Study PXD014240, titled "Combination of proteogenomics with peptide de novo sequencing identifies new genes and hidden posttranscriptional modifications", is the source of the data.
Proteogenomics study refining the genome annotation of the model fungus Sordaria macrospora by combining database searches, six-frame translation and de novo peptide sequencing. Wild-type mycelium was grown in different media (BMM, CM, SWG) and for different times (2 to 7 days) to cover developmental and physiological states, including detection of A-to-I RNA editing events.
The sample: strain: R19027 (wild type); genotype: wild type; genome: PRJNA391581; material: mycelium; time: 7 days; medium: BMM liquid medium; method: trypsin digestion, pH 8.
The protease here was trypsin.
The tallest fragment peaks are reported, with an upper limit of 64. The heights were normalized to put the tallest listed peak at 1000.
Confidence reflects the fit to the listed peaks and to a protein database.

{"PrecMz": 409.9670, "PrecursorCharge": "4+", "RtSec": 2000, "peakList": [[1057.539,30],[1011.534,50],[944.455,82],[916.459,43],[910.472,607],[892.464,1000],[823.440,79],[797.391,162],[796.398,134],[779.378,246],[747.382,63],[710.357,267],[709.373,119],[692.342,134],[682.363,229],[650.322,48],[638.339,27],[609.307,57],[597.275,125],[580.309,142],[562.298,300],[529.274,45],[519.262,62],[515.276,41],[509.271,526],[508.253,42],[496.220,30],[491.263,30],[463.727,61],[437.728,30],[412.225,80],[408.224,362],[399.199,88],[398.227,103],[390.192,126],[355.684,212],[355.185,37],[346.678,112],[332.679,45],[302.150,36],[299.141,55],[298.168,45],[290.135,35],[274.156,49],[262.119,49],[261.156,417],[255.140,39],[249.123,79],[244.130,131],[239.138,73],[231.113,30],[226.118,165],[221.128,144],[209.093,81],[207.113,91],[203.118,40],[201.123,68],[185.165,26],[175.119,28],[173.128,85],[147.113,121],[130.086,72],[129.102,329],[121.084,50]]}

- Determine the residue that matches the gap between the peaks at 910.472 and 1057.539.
  The difference is 147.067, which corresponds to phenylalanine (F), residue mass 147.068.

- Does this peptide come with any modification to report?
  Nope.

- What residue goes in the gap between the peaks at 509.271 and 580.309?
  The step is 71.038; alanine (A) has residue mass 71.037 and matches it.

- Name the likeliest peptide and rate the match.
  ISHRDTLSFATFNK [99%]

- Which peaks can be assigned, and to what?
  147.11 -> y1 +K; 261.16 -> y2 +N; 408.22 -> y3 +F; 509.27 -> y4 +T; 255.14 -> y4++; 580.31 -> y5 +A; 201.12 -> b2 +IS; 609.31 -> b5 +HRD; 710.36 -> b6 +T; 355.68 -> b6++; 823.44 -> b7 +L; 412.23 -> b7++; 910.47 -> b8 +S; 1057.54 -> b9 +F; 529.27 -> b9++; 129.10 -> y1-H2O; 130.09 -> y1-NH3; 244.13 -> y2-NH3; 491.26 -> y4-H2O; 562.30 -> y5-H2O; 709.37 -> y6-H2O; 355.19 -> y6-H2O++; 796.40 -> y7-H2O; 399.20 -> y7-NH3++; 692.34 -> b6-H2O; 346.68 -> b6-H2O++; 892.46 -> b8-H2O; 173.13 -> a2; 682.36 -> a6; 221.13 -> internal TF-CO; 231.11 -> internal TF-H2O; 249.12 -> internal TF; 262.12 -> internal FN

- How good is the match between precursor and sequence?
  theoretical_mz=409.9665; error=+1.2 ppm.

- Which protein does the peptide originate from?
  Uncharacterized protein (SMACR_01351, A0A8S8ZR45), residues 160 to 173.

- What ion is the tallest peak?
  The ion observed at m/z 892.464 is b8-H2O. It represents the first 8 residues (ISHRDTLS), charge 1+ after loss of water.